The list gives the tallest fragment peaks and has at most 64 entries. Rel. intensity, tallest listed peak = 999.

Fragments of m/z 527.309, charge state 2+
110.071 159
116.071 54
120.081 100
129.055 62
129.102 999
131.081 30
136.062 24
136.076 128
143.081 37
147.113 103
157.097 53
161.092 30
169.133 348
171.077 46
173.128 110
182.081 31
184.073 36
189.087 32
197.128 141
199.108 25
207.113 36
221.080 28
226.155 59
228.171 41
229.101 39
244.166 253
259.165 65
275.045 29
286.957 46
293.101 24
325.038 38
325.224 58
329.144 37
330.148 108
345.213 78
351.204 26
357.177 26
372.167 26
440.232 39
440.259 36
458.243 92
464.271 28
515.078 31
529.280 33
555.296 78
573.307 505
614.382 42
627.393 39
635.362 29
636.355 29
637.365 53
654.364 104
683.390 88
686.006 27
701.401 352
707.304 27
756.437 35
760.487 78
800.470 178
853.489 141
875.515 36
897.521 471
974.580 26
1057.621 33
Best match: GVPVKPMTPK (99%)
Modified residues: none
Formula: C48H84N12O12S
Explained intensity: 68%
Bond coverage: 7 of 9
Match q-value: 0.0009
Species: Homo sapiens
Neutral mass: 1052.603 Da
Residues whose order the peaks leave open: G1-V2, P6-M7
Ions assigned: y1 (147.113); y2 (244.166); y3 (345.213); y5 (573.307); y6 (701.401); y6^2 (351.204); y7 (800.470); y8 (897.521); b2 (157.097); y4-H2O (458.243); y5-H2O (555.296); y6-H2O (683.390); y8-H2O^2 (440.259); a2 (129.102); a3 (226.155); internal VP-CO (169.133); internal VP (197.128); internal TP (199.108); internal VK (228.171); internal PM (229.101); internal PVK (325.224); internal PMT (330.148); internal PVKPMT (654.364)

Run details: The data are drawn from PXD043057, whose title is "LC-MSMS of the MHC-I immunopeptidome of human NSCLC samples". Sample organism: Homo sapiens. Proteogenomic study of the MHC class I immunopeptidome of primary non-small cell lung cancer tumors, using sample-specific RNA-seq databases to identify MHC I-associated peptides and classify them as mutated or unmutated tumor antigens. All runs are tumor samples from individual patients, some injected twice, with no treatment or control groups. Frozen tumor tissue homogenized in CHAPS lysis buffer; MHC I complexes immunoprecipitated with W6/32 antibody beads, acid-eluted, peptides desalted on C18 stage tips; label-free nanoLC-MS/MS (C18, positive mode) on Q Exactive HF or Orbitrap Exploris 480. Sample details: material: lung tumor tissue; clinical group: non-small cell lung carcinoma; extract: MHC class I immunoprecipitation (W6/32), eluted peptides. The peptides under study were measured in the absence of a protease digestion step.